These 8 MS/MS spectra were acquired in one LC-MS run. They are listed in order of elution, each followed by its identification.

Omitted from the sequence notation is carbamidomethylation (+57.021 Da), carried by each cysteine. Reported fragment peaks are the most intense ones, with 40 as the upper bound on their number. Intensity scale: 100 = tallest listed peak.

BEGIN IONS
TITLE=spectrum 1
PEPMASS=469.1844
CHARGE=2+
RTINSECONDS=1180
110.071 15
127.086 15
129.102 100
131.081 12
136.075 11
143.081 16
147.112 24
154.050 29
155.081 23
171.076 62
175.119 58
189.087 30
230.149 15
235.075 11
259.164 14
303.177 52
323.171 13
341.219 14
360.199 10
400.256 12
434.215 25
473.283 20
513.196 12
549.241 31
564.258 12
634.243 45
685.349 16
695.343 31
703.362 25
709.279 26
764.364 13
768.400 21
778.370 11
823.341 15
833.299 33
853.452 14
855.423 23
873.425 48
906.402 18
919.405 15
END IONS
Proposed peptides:
  NNCDCVR, 0.90
Peak identities: 175.119 is y1, 434.215 is y3, 549.241 is y4, 709.279 is y5

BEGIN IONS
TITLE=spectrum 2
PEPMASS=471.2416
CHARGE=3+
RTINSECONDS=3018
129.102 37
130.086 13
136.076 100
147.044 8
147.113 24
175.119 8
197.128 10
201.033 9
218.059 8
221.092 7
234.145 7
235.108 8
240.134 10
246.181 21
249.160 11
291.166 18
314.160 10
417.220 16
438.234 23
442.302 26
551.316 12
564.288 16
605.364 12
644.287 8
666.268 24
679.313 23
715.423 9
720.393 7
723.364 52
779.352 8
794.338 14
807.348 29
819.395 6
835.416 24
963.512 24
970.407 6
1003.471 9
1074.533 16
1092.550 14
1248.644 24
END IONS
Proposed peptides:
  YGVEKDDYPVVK, 0.99
Peak identities: 129.102 is y1-H2O, 130.086 is y1-NH3, 136.076 is immonium Y, 147.113 is y1, 197.128 is PV internal, 221.092 is b2, 246.181 is y2, 442.302 is y4, 605.364 is y5, 720.393 is y6, 779.352 is a7, 807.348 is b7, 835.416 is y7, 963.512 is y8, 970.407 is b8, 1074.533 is y9-H2O, 1092.550 is y9, 1248.644 is y11

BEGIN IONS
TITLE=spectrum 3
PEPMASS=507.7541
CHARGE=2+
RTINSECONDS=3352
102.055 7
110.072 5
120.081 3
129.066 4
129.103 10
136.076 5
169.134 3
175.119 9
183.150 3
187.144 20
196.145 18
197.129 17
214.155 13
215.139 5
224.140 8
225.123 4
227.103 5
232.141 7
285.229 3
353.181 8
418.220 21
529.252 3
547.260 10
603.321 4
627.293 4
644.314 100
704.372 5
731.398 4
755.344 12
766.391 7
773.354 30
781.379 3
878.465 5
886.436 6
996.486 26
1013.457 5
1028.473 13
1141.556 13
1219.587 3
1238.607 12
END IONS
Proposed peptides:
  QIEPEWGR, 0.99
Peak identities: 102.055 is immonium E, 175.119 is y1, 214.155 is a2, 224.140 is b2-H2O, 225.123 is b2-NH3, 227.103 is EP internal, 232.141 is y2, 353.181 is b3-H2O, 418.220 is y3, 529.252 is y4-H2O, 547.260 is y4, 627.293 is y5-NH3, 644.314 is y5, 755.344 is y6-H2O, 773.354 is y6, 886.436 is y7

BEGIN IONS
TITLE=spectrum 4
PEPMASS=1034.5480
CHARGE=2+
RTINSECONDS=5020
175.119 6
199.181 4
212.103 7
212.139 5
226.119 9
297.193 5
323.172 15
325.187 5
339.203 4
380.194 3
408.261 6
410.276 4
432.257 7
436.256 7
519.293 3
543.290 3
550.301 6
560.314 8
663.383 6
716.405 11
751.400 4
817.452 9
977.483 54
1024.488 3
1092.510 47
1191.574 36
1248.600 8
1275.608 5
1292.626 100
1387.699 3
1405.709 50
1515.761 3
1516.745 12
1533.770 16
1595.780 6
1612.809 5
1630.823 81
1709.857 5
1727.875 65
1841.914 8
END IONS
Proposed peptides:
  LLGGPPQITVDCTGVQGSLR, 0.99
Peak identities: 175.119 is y1, 199.181 is a2, 212.103 is GGP internal, 226.119 is PQ internal, 323.172 is PPQ internal, 325.187 is LGGP internal, 339.203 is PQI internal, 380.194 is GPPQ internal, 432.257 is y4, 436.256 is PPQI internal, 543.290 is y5-NH3, 560.314 is y5, 663.383 is b7, 716.405 is y7, 817.452 is y8, 977.483 is y9, 1092.510 is y10, 1191.574 is y11, 1275.608 is y12-NH3, 1292.626 is y12, 1387.699 is y13-H2O, 1405.709 is y13, 1515.761 is y14-H2O, 1516.745 is y14-NH3, 1533.770 is y14, 1612.809 is y15-H2O, 1630.823 is y15, 1709.857 is y16-H2O, 1727.875 is y16, 1841.914 is y18

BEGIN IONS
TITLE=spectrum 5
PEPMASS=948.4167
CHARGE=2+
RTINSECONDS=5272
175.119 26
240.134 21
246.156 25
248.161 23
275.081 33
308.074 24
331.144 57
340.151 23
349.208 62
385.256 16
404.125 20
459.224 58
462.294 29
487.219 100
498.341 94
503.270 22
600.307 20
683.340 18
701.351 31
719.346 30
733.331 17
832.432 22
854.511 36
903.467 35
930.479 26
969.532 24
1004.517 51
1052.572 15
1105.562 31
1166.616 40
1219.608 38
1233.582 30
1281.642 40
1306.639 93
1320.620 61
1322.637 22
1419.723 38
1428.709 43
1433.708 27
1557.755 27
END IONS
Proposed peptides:
  NCEFDNM(+15.99)DENLPIRI, 0.90
Peak identities: 275.081 is b2, 404.125 is b3, 498.341 is y4, 854.511 is y7, 969.532 is y8, 1052.572 is y9-CH4SO, 1166.616 is y10-CH4SO, 1281.642 is y11-CH4SO, 1428.709 is y12-CH4SO, 1557.755 is y13-CH4SO
Probably mixed in: AVCM(+15.99)LSNTTAISEAWAR/2 at m/z 948.95, with 175.119 is y1, 246.156 is y2, 331.144 is b3, 503.270 is y4, 719.346 is y6, 832.432 is y7, 903.467 is y8, 1004.517 is y9, 1105.562 is y10, 1219.608 is y11, 1306.639 is y12, 1419.723 is y13

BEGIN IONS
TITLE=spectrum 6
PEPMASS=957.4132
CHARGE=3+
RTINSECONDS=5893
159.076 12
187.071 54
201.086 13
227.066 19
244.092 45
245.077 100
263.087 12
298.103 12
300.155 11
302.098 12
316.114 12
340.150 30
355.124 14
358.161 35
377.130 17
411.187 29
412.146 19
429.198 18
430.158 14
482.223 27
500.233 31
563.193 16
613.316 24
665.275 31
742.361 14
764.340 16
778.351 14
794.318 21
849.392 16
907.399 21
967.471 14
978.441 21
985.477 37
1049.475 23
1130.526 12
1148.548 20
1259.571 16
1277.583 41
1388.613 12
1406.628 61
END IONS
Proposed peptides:
  EDLAALEKDYEEVGLDSTEAEGEGGED, 0.99
Peak identities: 159.076 is EG-CO internal, 187.071 is EG internal, 201.086 is EA internal, 227.066 is b2-H2O, 244.092 is GEG internal, 245.077 is b2, 263.087 is y2, 298.103 is EGE-H2O internal, 300.155 is DLA internal, 302.098 is y3-H2O, 316.114 is EGE internal, 340.150 is b3-H2O, 358.161 is b3, 377.130 is y4, 411.187 is b4-H2O, 429.198 is b4, 482.223 is b5-H2O, 500.233 is b5, 563.193 is y6, 613.316 is b6, 742.361 is b7, 967.471 is b9-H2O, 985.477 is b9, 1130.526 is b10-H2O, 1148.548 is b10, 1259.571 is b11-H2O, 1277.583 is b11, 1388.613 is b12-H2O, 1406.628 is b12

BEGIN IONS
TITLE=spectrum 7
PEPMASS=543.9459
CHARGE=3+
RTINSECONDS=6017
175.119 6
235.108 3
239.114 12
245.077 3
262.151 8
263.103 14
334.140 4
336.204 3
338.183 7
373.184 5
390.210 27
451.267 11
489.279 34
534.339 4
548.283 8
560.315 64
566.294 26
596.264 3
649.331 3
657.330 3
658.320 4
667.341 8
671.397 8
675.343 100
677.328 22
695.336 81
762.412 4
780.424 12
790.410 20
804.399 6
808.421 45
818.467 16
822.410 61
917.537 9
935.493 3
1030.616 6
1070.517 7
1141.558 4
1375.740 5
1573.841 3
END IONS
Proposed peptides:
  HTVIDELFDAVQSR, 0.99
Peak identities: 175.119 is y1, 235.108 is FD-CO internal, 239.114 is b2, 245.077 is DE internal, 262.151 is y2, 263.103 is FD internal, 334.140 is FDA internal, 338.183 is b3, 373.184 is y3-NH3, 390.210 is y3, 451.267 is b4, 489.279 is y4, 548.283 is b5-H2O, 560.315 is y5, 566.294 is b5, 657.330 is y6-H2O, 658.320 is y6-NH3, 667.341 is a6, 675.343 is y6, 677.328 is b6-H2O, 695.336 is b6, 780.424 is a7, 790.410 is b7-H2O, 804.399 is y7-H2O, 808.421 is b7, 822.410 is y7, 935.493 is y8, 1070.517 is b9, 1141.558 is b10
Probably mixed in: GPTSEELVFHVLFR/3 at m/z 544.29, with 534.339 is y4, 671.397 is y5, 818.467 is y6, 917.537 is y7, 1030.616 is y8, 1375.740 is y11, 1573.841 is y13

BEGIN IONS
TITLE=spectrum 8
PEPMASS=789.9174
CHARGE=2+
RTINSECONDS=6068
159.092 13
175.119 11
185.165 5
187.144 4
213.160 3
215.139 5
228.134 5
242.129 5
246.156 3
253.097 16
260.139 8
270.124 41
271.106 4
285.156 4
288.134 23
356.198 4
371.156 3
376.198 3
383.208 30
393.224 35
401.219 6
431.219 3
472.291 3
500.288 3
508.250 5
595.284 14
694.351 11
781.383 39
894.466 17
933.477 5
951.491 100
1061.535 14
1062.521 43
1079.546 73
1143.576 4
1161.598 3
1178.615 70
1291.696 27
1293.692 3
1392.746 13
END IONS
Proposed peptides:
  WTIVQGLSVSDFAR, 0.99
Peak identities: 159.092 is immonium W, 175.119 is y1, 185.165 is IV-CO internal, 187.144 is TI-CO internal, 213.160 is IV internal, 215.139 is TI internal, 228.134 is VQ internal, 246.156 is y2, 260.139 is a2, 270.124 is b2-H2O, 285.156 is VQG internal, 288.134 is b2, 376.198 is y3-NH3, 383.208 is b3-H2O, 393.224 is y3, 401.219 is b3, 472.291 is a4, 500.288 is b4, 508.250 is y4, 595.284 is y5, 694.351 is y6, 781.383 is y7, 894.466 is y8, 933.477 is y9-H2O, 951.491 is y9, 1061.535 is y10-H2O, 1062.521 is y10-NH3, 1079.546 is y10, 1161.598 is y11-NH3, 1178.615 is y11, 1291.696 is y12, 1392.746 is y13

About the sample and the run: Sample conditions: organism: Cuerna striata; material: spermatostyles (pooled from several males); extract: SDS-PAGE gel slice, in-gel tryptic digest; fraction: gel slice 4. enzyme=trypsin. Run on Orbitrap Fusion Lumos.